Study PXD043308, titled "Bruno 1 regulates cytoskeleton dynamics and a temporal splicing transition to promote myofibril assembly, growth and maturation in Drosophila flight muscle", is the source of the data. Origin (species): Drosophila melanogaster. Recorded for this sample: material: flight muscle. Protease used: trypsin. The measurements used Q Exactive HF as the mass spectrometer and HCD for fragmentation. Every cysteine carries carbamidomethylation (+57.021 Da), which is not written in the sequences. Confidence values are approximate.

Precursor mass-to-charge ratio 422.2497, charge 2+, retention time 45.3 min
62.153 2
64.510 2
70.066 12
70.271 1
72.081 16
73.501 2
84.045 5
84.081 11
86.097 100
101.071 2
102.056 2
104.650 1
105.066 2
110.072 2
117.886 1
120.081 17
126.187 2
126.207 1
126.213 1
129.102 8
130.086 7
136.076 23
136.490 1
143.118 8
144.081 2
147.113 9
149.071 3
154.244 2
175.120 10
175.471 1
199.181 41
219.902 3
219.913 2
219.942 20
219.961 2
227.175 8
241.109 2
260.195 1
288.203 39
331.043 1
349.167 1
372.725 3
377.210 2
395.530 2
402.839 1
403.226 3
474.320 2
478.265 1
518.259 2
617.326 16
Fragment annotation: 175.120 -> y1, 288.203 -> y2, 403.226 -> y3, 518.259 -> y4, 617.326 -> y5, 227.175 -> b2, 199.181 -> a2, 72.081 -> immonium V, 86.097 -> immonium L/I
Rank 1: IIVDDIR (98%)
Modified residues: none; Elemental formula: C37H66N10O12; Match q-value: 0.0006